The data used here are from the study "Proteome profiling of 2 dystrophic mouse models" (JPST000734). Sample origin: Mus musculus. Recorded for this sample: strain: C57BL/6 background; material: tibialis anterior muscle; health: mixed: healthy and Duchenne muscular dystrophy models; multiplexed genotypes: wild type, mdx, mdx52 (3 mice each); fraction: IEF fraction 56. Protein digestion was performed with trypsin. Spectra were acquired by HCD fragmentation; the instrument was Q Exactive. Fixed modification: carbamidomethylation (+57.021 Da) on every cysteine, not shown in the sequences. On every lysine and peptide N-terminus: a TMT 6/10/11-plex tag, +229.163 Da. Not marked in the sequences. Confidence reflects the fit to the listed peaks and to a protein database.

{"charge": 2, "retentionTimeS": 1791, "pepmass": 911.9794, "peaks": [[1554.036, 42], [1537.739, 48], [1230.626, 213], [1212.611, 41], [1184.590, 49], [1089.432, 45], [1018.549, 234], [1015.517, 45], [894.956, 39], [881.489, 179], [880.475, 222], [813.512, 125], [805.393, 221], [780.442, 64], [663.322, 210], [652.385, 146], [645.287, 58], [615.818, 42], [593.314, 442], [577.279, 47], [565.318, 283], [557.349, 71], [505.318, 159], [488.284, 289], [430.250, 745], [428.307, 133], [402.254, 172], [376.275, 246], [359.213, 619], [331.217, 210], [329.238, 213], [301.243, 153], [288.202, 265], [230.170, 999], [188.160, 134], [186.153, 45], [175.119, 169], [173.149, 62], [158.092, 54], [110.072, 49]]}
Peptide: EAYPDHTQFEK
ID confidence: high, 90%
Modifications: only the fixed ones | Molecular formula: C77[13C]8H125N17[15N]2O25 | Taxon: Mus musculus | Observed mass: 1821.944 Da | Order not fixed by the main ion series: P4-D5
Peak labels: immonium H at 110.072; cleaved tag at 230.170; a1 at 331.217; b1 at 359.213; y1 at 376.275; a2 at 402.254; b2 at 430.250; y2 at 505.318; a3 at 565.318; b8-H2O(2+) at 577.279; b3 at 593.314; y8(2+) at 615.818; y3 at 652.385; y4 at 780.442; b5 at 805.393; y5 at 881.489; y6 at 1018.549; y8-H2O at 1212.611; y8 at 1230.626